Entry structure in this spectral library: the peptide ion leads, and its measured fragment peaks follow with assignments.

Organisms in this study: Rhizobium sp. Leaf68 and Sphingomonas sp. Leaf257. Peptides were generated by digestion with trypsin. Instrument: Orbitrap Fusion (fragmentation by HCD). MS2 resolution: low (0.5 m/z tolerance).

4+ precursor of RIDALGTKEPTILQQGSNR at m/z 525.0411
  129.13:89 (a1)
  136.07:558 (b2^2)
  143.16:57
  171.08:65
  175.08:130 (y1)
  181.07:93
  185.13:60
  199.15:112
  207.13:116
  235.18:56
  239.12:55
  242.14:132 (a2)
  249.16:771
  272.25:202
  277.12:210
  289.15:51 (y2)
  294.14:71
  310.29:63
  312.19:68
  318.23:88
  327.58:72
  336.21:327
  364.17:63 (b7^2)
  376.18:110 (y3)
  377.41:70
  385.17:144 (b3)
  393.15:52
  395.24:72
  416.23:54 (y4-17)
  433.22:877 (y4)
  434.13:94 (y4+i)
  448.22:92
  456.28:153 (b4)
  474.72:52
  475.91:75
  483.70:138
  484.90:65
  492.90:192 (b9^2)
  507.03:69
  516.05:110
  518.55:59
  521.17:73
  538.31:240
  539.24:57
  540.79:78
  541.40:76
  543.26:135 (y5-18)
  544.29:280 (y5-17)
  545.24:67 (y5-17+i)
  549.32:151
  561.28:788 (y5)
  562.35:92 (y5+i)
  569.38:358 (b5)
  570.43:58 (b5+i)
  573.79:103
  575.00:74
  578.04:101
  582.89:438 (b11-18^2)
  583.75:80
  591.97:399 (b11^2)
  625.47:111
  626.41:240 (b6)
  630.38:59
  634.32:336
  634.96:173
  639.48:490 (b12-18^2)
  640.38:67
  648.48:887 (b12^2)
  649.35:97
  654.27:54
  655.28:74
  671.41:97
  672.31:364 (y6-17)
  673.28:98 (y6-17+i)
  674.13:56
  681.41:57
  685.31:159
  686.30:66
  689.31:411 (y6)
  690.23:87 (y6+i)
  691.02:160
  696.10:99 (b13-18^2)
  703.05:80
  705.08:125 (b13^2)
  709.42:113 (b7-18)
  726.40:53
  727.40:274 (b7)
  728.34:76 (b7+i)
  744.40:108
  754.38:99
  755.25:65
  767.46:54
  772.37:999
  773.39:245
  802.36:78 (y7)
  855.55:128 (b8)
  917.39:56
  935.45:120
  984.58:178 (b9)
  1097.65:59
Posterior probability: 99%

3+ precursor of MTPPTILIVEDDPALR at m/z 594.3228
  120.03:93
  129.07:69
  143.08:50
  160.05:156
  171.07:42
  175.11:105 (y1)
  177.12:48
  185.13:107
  199.01:49
  201.15:85
  205.13:132 (a2)
  221.12:73
  223.16:36
  227.15:59
  228.86:222 (y4^2)
  233.12:116 (b2)
  278.16:63
  280.97:60
  284.91:52
  286.01:39
  287.14:44
  288.13:38
  296.20:50
  299.36:51
  312.01:48
  355.12:244
  356.07:299
  357.07:176
  359.22:80 (y3)
  377.82:46
  381.25:42
  391.12:55
  408.28:37
  409.21:117 (b4-18)
  410.24:60
  420.28:43
  439.14:45
  456.28:999 (y4)
  457.20:234 (y4+i)
  459.15:35
  462.02:37
  504.24:53
  505.21:37
  509.66:39
  510.31:51
  512.71:54
  516.23:38
  522.35:279
  523.35:112
  527.45:50
  537.27:54
  547.46:39
  548.89:47
  571.30:233 (y5)
  576.70:39
  588.81:39
  617.40:53
  623.35:115 (b6-18)
  624.55:55
  628.19:58
  633.39:135
  634.27:43
  635.55:309
  636.73:86
  641.35:212 (b6)
  642.27:71 (b6+i)
  644.16:45
  665.82:47
  671.86:220
  678.53:45
  686.28:259 (y6)
  687.34:115 (y6+i)
  688.40:36
  704.93:172
  707.04:71
  712.33:46
  719.60:36
  734.48:119
  735.49:57
  736.45:150 (b7-18)
  737.49:43 (b7-18+i)
  744.71:56
  754.44:308 (b7)
  755.47:113 (b7+i)
  756.44:42
  765.51:46
  772.81:64
  774.94:66 (y14^2)
  775.86:39
  797.41:70 (y7-18)
  815.34:387 (y7)
  816.36:138 (y7+i)
  817.34:42
  849.43:50
  850.57:45
  867.48:37 (b8)
  868.69:40
  914.53:260 (y8)
  915.54:115 (y8+i)
  1027.56:125 (y9)
Posterior probability: 99%

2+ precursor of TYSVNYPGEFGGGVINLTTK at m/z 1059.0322
  129.11:121 (y1-18)
  136.02:222 (Imm-Y)
  147.13:134 (y1)
  159.10:178
  187.08:110
  227.18:116
  232.17:144
  237.03:298
  248.17:107 (y2)
  249.14:110
  250.15:163
  254.06:117
  265.12:408 (b2)
  272.13:514
  277.15:140
  278.16:265
  283.22:165
  284.19:166
  301.15:382
  332.22:125 (y3-17)
  334.12:557 (b3-18)
  349.24:353 (y3)
  352.08:301 (b3)
  361.12:250
  372.20:135
  379.16:125
  383.21:137
  405.14:153
  407.19:254
  411.37:118
  415.22:117
  416.05:120
  419.26:114
  431.07:156
  433.16:297 (b4-18)
  434.05:108 (b4-18+i)
  435.26:437
  436.23:202
  446.22:162
  458.22:310
  462.29:211 (y4)
  464.18:201
  502.19:166
  503.25:229
  512.25:219
  515.20:818
  516.19:201
  520.24:322
  521.27:120
  524.41:168
  529.19:285
  530.23:375
  531.25:151
  547.26:274 (b5-18)
  548.28:530 (b5-17)
  551.44:120
  565.28:147 (b5)
  566.13:113
  576.35:425 (y5)
  594.25:108
  611.15:187
  628.42:294
  629.25:163
  665.28:117
  666.30:127
  667.49:180
  680.13:108
  683.38:224
  689.46:218 (y6)
  692.31:268
  693.36:303
  695.51:999 (y14^2)
  701.38:121
  710.38:237 (b6-18)
  711.26:305 (b6-17)
  723.72:110
  724.57:138
  728.39:381 (b6)
  747.13:119
  755.48:119
  777.05:312 (y15^2)
  794.17:172
  802.78:266
  803.48:268
  811.12:163
  811.93:197
  814.42:463
  815.46:131
  902.46:119 (y9)
  910.35:108
  959.50:413 (y10)
  960.46:173 (y10+i)
  977.57:125
  1000.52:313
  1001.40:116
  1037.63:116
  1091.60:114
  1106.57:282 (y11)
  1170.65:148
  1389.73:215 (y14)
Posterior probability: 99%

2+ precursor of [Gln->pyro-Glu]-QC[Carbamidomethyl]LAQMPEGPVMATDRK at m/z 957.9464
  129.08:56 (y1-18)
  147.12:22 (y1)
  175.09:28
  185.09:40
  200.12:66
  227.08:34
  244.10:31 (a2)
  260.10:25
  266.08:24
  272.08:201 (b2)
  284.20:24
  287.05:58
  294.16:67
  303.23:164 (y2)
  313.20:145
  314.25:35
  357.12:125 (a3)
  358.07:33
  365.15:37
  384.41:45
  385.17:999 (b3)
  386.15:98 (b3+i)
  418.27:22 (y3)
  428.17:42 (a4)
  438.32:24
  455.39:32
  456.20:845 (b4)
  457.20:109 (b4+i)
  462.24:24
  473.24:128
  474.13:39
  480.29:68
  487.89:37
  501.43:22
  519.34:86 (y4)
  527.23:22
  536.85:30
  557.51:32
  566.18:32 (b5-18)
  567.21:24
  582.95:36
  584.27:369 (b5)
  585.24:78 (b5+i)
  590.36:94 (y5)
  591.58:39
  593.35:25
  600.98:314 (y11^2)
  602.40:26
  611.32:35
  612.37:37
  617.52:23
  622.38:22
  624.27:24
  655.34:24
  657.67:28
  666.30:139 (y12^2)
  666.92:77
  668.13:41
  669.12:49
  682.41:41
  698.35:25 (b6-17)
  705.99:21
  712.91:27
  715.35:320 (b6)
  716.26:67 (b6+i)
  721.58:200 (y13-18^2 or y6)
  722.44:65
  730.53:60
  743.03:25
  765.74:74
  766.43:32
  784.54:23
  789.51:31
  800.52:23
  806.03:21
  813.50:29
  815.34:22
  822.48:33
  845.34:21
  846.53:27
  856.39:23
  862.61:25
  867.58:24
  891.54:22
  892.91:22
  894.82:22
  898.33:37
  899.40:26
  917.51:114 (y8)
  918.62:38 (y8+i)
  948.91:25
  949.70:111
  974.50:274 (y9)
  975.53:94 (y9+i)
  1072.53:41
  1103.65:25 (y10)
  1104.56:22 (y10+i)
  1200.63:179 (y11)
  1201.59:79 (y11+i)
  1331.55:37
Posterior probability: 99%

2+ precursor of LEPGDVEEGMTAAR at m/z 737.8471
  120.10:24
  129.97:24
  154.99:28
  175.18:37 (y1)
  215.19:90 (a2)
  243.15:57 (b2)
  244.08:25
  246.06:33
  270.14:138
  272.09:24
  317.21:24 (y3)
  341.13:107
  352.36:62
  353.09:25
  369.19:112 (a4)
  381.15:26
  409.14:29
  418.35:49 (y4)
  441.12:25
  452.78:43
  462.66:32
  493.51:34
  495.09:22
  498.07:51
  499.04:35
  502.23:25
  506.66:40
  507.80:106
  509.19:32
  520.20:24
  522.06:23
  536.27:23
  543.19:31
  549.43:46 (y5)
  563.17:43
  583.07:24
  589.04:27
  594.04:32
  600.20:26
  601.65:26
  606.27:135 (y6)
  607.58:79
  608.27:36
  611.87:36
  616.93:999 (y12^2)
  618.01:61
  625.69:22
  627.25:44
  628.40:23
  629.25:25
  633.36:33
  635.98:56
  636.91:26
  640.77:26
  649.86:41
  650.81:66
  652.58:29
  657.61:64
  659.42:42
  660.47:44
  661.14:23
  661.99:27
  663.03:40
  666.32:293
  667.54:60
  672.78:22
  674.05:42
  679.77:62
  689.16:38
  690.21:27
  691.51:30
  692.96:50
  694.38:32
  695.79:45
  697.77:54
  702.23:44
  707.10:70
  708.85:34
  710.99:47
  712.04:52
  719.88:78
  729.05:31
  735.36:152 (y7)
  769.17:22
  779.00:22
  788.49:35
  804.22:25
  806.97:27
  823.83:42
  824.82:79
  845.72:32
  864.48:218 (y8)
  865.47:48 (y8+i)
  877.16:23
  963.51:94 (y9)
  966.68:74
  967.57:34
  979.87:39
  1078.62:24
  1135.69:35
Posterior probability: 99%